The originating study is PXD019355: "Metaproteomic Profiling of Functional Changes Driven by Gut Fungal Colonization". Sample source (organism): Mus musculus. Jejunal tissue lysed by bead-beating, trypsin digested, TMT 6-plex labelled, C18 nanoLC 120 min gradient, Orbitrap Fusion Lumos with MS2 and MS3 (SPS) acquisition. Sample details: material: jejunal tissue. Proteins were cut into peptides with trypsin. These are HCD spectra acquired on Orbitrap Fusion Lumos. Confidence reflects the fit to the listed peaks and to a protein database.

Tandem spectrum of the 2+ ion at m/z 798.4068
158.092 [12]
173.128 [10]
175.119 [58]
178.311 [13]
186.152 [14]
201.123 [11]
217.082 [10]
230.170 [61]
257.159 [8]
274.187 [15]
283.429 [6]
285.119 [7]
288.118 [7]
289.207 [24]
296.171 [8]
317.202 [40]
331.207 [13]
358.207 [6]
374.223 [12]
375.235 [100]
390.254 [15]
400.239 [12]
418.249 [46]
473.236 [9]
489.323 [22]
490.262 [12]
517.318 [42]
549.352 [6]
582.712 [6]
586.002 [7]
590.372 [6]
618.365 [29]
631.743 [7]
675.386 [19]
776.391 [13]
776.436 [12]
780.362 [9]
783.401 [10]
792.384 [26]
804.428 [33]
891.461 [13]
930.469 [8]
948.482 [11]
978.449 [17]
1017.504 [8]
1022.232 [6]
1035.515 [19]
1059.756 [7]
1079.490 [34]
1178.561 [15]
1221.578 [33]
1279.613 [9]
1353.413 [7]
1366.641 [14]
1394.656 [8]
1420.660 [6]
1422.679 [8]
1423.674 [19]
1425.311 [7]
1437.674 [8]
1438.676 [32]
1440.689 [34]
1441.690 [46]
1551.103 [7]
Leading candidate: (+229.16)-STVTGESGSADTVR (confidence 0.99)
Chemical formula: C61[13C]4H111N18[15N]O27; Calculated monoisotopic mass: 1594.8001 Da; Explained intensity: 71%; Bond coverage: 13 of 13; From protein: Catalase (Cat, P24270); Observed mass: 1594.799 Da; Termini: one end was not made by the enzyme; Order taken from the database: none
Peak identities: y1-NH3 (158.092), TV-CO internal (173.128), y1 (175.119), TV internal (201.123), ES internal (217.082), tag ion (230.170), y2-NH3 (257.159), y2 (274.187), TGE internal (288.118), a1 (289.207), b1 (317.202), y3-NH3 (358.207), y3 (375.235), a2 (390.254), b2-H2O (400.239), b2 (418.249), y4-NH3 (473.236), a3 (489.323), y4 (490.262), b3 (517.318), a4 (590.372), b4 (618.365), b5 (675.386), a6 (776.436), y8 (792.384), b6 (804.428), b7 (891.461), b8-H2O (930.469), b8 (948.482), y10 (978.449), b9-H2O (1017.504), b9 (1035.515), y11 (1079.490), y12 (1178.561), b11 (1221.578), y13 (1279.613)